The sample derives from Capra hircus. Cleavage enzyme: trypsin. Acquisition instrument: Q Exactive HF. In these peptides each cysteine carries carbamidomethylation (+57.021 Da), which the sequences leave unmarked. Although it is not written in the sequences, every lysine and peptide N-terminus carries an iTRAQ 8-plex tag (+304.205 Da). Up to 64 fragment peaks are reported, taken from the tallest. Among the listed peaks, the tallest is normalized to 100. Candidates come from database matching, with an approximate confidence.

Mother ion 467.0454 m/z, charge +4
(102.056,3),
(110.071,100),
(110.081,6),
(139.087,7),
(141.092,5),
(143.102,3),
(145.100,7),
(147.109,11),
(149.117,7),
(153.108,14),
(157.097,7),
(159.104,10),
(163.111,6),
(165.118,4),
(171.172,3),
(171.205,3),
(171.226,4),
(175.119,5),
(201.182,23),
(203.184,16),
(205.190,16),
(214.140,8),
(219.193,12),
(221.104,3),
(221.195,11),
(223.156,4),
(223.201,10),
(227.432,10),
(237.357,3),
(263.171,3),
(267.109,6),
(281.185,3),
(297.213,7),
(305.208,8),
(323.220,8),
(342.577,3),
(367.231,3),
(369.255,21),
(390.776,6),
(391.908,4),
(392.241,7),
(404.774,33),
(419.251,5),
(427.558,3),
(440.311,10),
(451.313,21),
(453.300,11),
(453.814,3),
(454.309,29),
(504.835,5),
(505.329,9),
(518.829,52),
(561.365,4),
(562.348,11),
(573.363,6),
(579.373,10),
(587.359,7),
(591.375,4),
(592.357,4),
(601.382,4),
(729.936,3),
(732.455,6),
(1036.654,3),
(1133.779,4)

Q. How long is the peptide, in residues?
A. 8 residues.

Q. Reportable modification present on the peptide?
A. No modification to report.

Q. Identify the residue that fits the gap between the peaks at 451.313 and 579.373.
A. Spacing 128.060 -> glutamine (Q), residue mass 128.059.

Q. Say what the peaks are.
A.
| m/z | ion |
|---|---|
| 451.313 | y1 |
| 579.373 | y2 |
| 369.255 | b1++ |
| 404.774 | b2++ |
| 454.309 | b3++ |
| 1036.654 | b4 |
| 518.829 | b4++ |
| 587.359 | b5++ |
| 391.908 | b5+++ |
| 561.365 | y2-H2O |
| 562.348 | y2-NH3 |
| 267.109 | int EH |
| 102.056 | imm. E |
| 110.071 | imm. H |
| 305.208 | whole tag |

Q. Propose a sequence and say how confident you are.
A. KAVEHIQK
Confidence in the match: confident, 99%

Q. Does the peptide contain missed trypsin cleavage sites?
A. Total missed: 1 (after K1).

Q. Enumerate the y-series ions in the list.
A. y1 and y2.